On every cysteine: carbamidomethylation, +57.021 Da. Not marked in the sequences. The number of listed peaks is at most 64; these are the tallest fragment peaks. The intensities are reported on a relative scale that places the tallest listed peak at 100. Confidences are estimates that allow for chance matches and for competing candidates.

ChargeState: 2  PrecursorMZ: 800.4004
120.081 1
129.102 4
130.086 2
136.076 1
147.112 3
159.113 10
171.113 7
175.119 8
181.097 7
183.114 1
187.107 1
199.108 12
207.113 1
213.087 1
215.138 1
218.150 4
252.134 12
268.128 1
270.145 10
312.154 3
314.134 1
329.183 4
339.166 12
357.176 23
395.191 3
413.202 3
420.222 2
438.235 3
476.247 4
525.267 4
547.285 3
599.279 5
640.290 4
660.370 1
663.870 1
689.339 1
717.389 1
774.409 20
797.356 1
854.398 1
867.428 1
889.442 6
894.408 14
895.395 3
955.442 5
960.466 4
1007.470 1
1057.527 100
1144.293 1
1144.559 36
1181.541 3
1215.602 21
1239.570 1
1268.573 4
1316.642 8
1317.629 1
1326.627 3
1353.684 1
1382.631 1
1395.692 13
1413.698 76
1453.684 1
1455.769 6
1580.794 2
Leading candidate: SVPTASPADGGLASVDR, 0.99
Chemical formula: C66H110N20O26; Mass error: -2.4 ppm; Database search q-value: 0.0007; Protein match: Tubulin alpha chain (SMACR_04628, A0A8S9A4Y9); Position in protein: 363-379; Stretches of unproven order: S1-V2, S14-D16
Identified fragments: 1057.527 (y(11)+), 1413.698 (y(15)+), 1144.559 (y(12)+), 357.176 (PTAS internal), 1215.602 (y(13)+), 774.409 (y(8)+), 1395.692 (y(15)-H2O+), 199.108 (PT internal), 252.134 (PTA-H2O internal), 159.113 (a(2)+), 270.145 (PTA internal), 1316.642 (y(14)+), 175.119 (y(1)+), 171.113 (GL internal), 181.097 (PT-H2O internal), 889.442 (y(9)+), 525.267 (b(6)-H2O+), 960.466 (y(10)+), 329.183 (GLAS internal), 476.247 (y(4)+), 547.285 (y(5)+), 438.235 (b(5)-H2O+), 717.389 (y(7)+), 660.370 (y(6)+), 187.107 (b(2)+)

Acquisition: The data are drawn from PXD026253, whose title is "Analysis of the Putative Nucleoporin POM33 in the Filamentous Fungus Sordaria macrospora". The material is from Sordaria macrospora. Experimental condition: material: mycelium; medium: biomalt maize medium (BMM), liquid; time: 3 days growth; extract: anti-TagRFP-T pulldown, in-gel tryptic digest. Proteins were cut into peptides with trypsin. Instrument used: Q Exactive HF. Peaks come from MaxQuant's processed lists, in which most multiply charged fragments are given as 1+.